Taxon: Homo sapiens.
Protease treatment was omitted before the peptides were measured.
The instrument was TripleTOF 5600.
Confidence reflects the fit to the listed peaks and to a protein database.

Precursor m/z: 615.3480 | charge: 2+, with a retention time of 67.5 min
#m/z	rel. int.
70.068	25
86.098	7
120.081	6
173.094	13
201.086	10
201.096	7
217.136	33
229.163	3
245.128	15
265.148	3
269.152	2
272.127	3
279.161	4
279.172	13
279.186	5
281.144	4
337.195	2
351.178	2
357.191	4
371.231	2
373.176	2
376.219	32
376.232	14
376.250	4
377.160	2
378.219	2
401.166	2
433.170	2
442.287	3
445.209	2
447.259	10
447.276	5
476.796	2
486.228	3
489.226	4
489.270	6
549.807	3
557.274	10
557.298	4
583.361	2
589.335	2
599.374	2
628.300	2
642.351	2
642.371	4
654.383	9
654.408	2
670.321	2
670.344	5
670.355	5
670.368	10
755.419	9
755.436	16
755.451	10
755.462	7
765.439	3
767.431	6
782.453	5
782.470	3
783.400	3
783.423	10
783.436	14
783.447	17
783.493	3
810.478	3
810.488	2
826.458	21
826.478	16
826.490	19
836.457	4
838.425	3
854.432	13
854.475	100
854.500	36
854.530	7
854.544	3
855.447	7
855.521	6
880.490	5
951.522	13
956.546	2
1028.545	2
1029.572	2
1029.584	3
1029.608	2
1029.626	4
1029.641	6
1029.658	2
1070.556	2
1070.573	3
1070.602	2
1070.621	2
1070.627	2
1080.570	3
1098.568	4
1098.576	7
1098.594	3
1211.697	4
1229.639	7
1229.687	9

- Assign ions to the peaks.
  70.068 (imm(P)), 86.098 (imm(L/I)), 120.081 (imm(F)), 173.094 (a2), 201.086 (b2), 272.127 (b3), 279.172 (y2), 357.191 (int AER), 376.219 (y3), 401.166 (b4), 447.259 (y4), 486.228 (int EAER), 549.807 (b10^2+), 557.274 (b5), 670.355 (b6), 755.436 (a7), 765.439 (b7-H2O), 783.436 (b7), 826.478 (a8), 836.457 (b8-H2O), 854.475 (b8), 951.522 (b9), 1029.608 (y9), 1070.602 (a10), 1080.570 (b10-H2O), 1098.594 (b10), 1229.687 (prec)

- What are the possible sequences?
  - AEAERLLAPFL 99%

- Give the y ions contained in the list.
  y2, y3, y4 and y9.

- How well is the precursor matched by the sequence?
  Calculated m/z 615.3481 implies an error of -0.1 ppm.